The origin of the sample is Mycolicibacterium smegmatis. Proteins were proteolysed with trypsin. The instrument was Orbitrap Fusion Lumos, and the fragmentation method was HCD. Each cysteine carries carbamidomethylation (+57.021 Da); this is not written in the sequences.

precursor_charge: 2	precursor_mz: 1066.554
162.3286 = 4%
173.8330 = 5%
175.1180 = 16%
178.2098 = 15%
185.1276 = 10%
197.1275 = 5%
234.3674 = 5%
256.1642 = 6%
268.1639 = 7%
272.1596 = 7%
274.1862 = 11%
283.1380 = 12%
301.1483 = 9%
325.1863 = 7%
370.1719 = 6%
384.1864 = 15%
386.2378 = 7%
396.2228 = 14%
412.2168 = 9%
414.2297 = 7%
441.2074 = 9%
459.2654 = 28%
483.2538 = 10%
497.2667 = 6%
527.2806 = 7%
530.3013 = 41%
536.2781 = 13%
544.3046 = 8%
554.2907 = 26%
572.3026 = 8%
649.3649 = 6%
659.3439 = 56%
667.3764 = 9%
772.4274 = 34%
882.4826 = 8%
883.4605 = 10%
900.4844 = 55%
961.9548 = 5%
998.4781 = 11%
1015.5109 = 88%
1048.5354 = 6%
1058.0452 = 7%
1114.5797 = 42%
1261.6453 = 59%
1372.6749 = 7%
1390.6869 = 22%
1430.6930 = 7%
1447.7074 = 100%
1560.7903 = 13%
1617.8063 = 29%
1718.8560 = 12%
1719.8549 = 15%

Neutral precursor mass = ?
2131.093 Da, found by subtracting 1.00728 from the m/z and multiplying the difference by 2.

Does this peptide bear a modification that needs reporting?
No, none.

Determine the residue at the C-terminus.
R (arginine).

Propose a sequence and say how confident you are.
IAAGTTGLGEFVDQIEAGQVR
How sure: high

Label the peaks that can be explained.
175.12 [y1]; 185.13 [b2]; 256.16 [b3]; 272.16 [int. TGL]; 274.19 [y2]; 301.15 [int. AAGT]; 386.24 [a5]; 396.22 [b5-18]; 414.23 [b5]; 459.27 [y4]; 497.27 [b6-18]; 530.30 [y5]; 544.30 [a7]; 554.29 [b7-18]; 572.30 [b7]; 659.34 [y6]; 667.38 [b8-18]; 772.43 [y7]; 882.48 [y8-18]; 883.46 [y8-17]; 900.48 [y8]; 998.48 [y9-17]; 1015.51 [y9]; 1114.58 [y10]; 1261.65 [y11]; 1372.67 [y12-18]; 1390.69 [y12]; 1430.69 [y13-17]; 1447.71 [y13]; 1560.79 [y14]; 1617.81 [y15]; 1718.86 [y16]; 1719.85 [y16 isotope]